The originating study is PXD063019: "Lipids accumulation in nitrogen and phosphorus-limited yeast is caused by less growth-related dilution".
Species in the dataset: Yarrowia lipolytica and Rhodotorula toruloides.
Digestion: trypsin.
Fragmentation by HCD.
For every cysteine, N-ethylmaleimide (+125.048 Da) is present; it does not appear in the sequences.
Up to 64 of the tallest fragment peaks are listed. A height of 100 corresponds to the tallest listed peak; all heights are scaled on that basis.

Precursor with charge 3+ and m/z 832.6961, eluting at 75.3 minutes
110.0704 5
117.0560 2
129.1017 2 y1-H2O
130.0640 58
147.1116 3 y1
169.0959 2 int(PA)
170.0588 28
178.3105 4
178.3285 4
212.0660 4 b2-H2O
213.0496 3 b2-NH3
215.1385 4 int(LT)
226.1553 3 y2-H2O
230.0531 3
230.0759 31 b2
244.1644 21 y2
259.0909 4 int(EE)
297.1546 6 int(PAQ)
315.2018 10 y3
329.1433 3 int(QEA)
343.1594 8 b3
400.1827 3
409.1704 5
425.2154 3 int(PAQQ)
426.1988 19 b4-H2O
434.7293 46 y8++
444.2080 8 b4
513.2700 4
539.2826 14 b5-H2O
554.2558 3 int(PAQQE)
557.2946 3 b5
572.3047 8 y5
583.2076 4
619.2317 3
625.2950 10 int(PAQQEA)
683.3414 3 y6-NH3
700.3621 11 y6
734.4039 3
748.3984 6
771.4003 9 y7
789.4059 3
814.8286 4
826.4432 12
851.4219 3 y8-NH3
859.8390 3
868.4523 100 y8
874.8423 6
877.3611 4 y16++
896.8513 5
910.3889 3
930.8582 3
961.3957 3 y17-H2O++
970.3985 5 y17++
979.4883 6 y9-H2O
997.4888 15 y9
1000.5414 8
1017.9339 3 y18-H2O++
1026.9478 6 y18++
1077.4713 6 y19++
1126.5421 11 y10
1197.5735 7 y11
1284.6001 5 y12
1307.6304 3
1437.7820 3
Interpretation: DNLTLWTSDLSAEEPAQQEAPK plus an iron(III) ion in place of three protons (+52.911 Da), site not determined
Probability correct: 90%